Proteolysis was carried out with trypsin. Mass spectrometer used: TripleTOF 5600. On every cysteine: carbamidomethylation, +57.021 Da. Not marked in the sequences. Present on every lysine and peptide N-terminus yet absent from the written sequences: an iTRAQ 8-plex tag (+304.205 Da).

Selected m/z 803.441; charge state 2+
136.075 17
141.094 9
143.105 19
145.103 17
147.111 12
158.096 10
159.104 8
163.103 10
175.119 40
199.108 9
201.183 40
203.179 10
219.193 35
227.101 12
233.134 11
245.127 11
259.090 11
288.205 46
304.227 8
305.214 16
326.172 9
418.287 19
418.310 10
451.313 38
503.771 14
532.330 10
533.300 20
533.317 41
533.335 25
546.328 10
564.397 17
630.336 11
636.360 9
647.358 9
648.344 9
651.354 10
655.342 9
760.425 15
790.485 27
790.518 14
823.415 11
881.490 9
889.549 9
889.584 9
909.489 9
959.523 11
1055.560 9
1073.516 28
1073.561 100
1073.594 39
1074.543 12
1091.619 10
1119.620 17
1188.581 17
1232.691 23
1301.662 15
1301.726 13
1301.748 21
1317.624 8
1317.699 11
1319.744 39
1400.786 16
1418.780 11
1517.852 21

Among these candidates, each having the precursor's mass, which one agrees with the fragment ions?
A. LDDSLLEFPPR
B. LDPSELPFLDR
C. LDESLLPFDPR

B fits best.

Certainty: confident, 98%
Ion assignments: 175.119: y1, 647.358: y5, 760.425: y6, 1073.561: y9, 1188.581: y10, 418.287: b1, 533.317: b2, 959.523: b6, 630.336: y5-NH3, 1055.560: y9-H2O